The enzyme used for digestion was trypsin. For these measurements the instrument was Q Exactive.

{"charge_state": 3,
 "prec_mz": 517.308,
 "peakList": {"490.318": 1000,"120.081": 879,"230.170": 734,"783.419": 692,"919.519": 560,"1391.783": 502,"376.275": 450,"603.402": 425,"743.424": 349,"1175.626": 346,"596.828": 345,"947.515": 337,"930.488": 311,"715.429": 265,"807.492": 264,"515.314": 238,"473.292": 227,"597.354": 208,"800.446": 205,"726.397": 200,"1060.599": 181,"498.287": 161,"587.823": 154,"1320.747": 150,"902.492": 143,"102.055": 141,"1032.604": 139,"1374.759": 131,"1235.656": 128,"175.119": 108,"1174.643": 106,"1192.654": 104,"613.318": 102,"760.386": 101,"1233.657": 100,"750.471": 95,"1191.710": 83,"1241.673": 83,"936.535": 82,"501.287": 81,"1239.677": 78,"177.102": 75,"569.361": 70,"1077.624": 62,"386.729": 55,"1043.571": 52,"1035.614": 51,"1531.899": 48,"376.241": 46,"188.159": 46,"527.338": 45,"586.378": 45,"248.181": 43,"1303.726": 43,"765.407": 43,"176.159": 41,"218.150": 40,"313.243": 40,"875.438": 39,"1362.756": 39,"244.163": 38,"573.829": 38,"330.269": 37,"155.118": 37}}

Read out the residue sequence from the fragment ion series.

The precursor has m/z 517.308 and charge 3+, which gives a neutral mass of 1548.902 Da.

y series read C-terminus first; origin at water plus a proton (19.018):
y1 376.275: +357.257 = K(+229.16)
y2 490.318: +114.043 = N
y3 603.402: +113.084 = L/I
y4 750.471: +147.069 = F
y5 807.492: +57.021 = G
y6 936.535: +129.043 = E
y8 1191.710: +255.175 = possibly R + V
Taking the last y ion from MH+ leaves 358.20 = E with the terminal +229.16

b-ion series, N-terminus onward, starting at 1.007 (a proton):
b2 515.314: +514.307 = possibly E + R, or V + W, after taking off the terminal +229.16
b4 743.424: +228.110 = possibly D + L/I, or E + V, or M + P
b5 800.446: +57.022 = G
b6 947.515: +147.069 = F
b7 1060.599: +113.084 = L/I
b8 1174.643: +114.044 = N
From the last b ion to the whole peptide (MH+ - H2O): 357.26 = K(+229.16)

The complement of y 1191.710 lies 156.11 from b 515.314: R
The complement of y 936.535 lies 99.07 from b 515.314: V

The matched peptide is [TMT6plex]-ERVEGFLNK[TMT6plex], calculated mass 1548.903 Da. The steps do not tell L from I, so the letters chosen there are not shown by the ladders.

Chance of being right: 99%
Assigned peaks: 376.275 (y1); 490.318 (y2); 603.402 (y3); 750.471 (y4); 807.492 (y5); 936.535 (y6); 1191.710 (y8); 515.314 (b2); 743.424 (b4); 800.446 (b5); 947.515 (b6); 1060.599 (b7); 1174.643 (b8); 587.823 (b8(2+)); 473.292 (y2-17); 498.287 (b2-17); 597.354 (b3-17); 726.397 (b4-17); 783.419 (b5-17); 930.488 (b6-17); 1043.571 (b7-17); 715.429 (a4); 919.519 (a6); 1032.604 (a7); 102.055 (immonium E); 120.081 (immonium F); 230.170 (tag ion)